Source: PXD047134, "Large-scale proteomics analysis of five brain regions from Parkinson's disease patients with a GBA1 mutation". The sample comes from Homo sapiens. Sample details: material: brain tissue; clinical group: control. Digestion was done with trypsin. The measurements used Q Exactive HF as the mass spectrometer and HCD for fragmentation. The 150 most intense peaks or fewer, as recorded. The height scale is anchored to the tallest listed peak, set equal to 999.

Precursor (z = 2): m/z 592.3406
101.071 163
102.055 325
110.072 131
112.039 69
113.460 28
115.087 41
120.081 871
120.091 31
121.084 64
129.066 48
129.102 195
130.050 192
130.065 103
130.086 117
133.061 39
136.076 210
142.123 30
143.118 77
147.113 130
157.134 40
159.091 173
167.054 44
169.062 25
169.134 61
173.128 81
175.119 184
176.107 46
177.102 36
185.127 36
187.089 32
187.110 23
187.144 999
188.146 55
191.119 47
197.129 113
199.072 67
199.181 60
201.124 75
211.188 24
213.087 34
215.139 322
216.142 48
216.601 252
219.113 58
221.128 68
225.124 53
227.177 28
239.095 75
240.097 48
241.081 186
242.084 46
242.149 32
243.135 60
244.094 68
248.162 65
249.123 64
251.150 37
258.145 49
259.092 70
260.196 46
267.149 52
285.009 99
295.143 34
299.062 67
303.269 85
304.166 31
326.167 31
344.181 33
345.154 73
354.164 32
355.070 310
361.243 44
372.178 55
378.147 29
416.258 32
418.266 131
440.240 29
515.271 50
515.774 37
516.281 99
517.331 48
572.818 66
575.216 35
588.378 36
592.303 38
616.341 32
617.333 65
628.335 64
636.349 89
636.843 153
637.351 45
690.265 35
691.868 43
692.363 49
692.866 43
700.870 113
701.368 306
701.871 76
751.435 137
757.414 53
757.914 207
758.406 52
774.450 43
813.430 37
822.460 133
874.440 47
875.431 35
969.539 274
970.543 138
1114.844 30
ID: TIFASFVGITK (0.99)
Mods: none; Elemental formula: C57H90N12O15; Monoisotopic mass: 1182.6649 Da; Precursor error: +1.5 ppm; Backbone bonds with an ion: 7 of 10; Protein: Synaptic vesicle glycoprotein 2B (SV2B, Q7L1I2); Protein positions: 643-653; Protein's organism: Homo sapiens; Precursor neutral mass: 1182.667 Da; Residues whose order the peaks leave open: T1-I2, F3-A4, S5-F6
Peak labels: 147.113 y1, 248.162 y2, 361.243 y3, 418.266 y4, 517.331 y5, 751.435 y7, 969.539 y9, 215.139 b2, 129.102 y1-H2O, 130.086 y1-NH3, 197.129 b2-H2O, 187.144 a2, 304.166 FVG internal, 120.081 imm. F, 121.084 imm. F iso1, 188.146 a2 iso1, 216.142 b2 iso1, 970.543 y9 iso1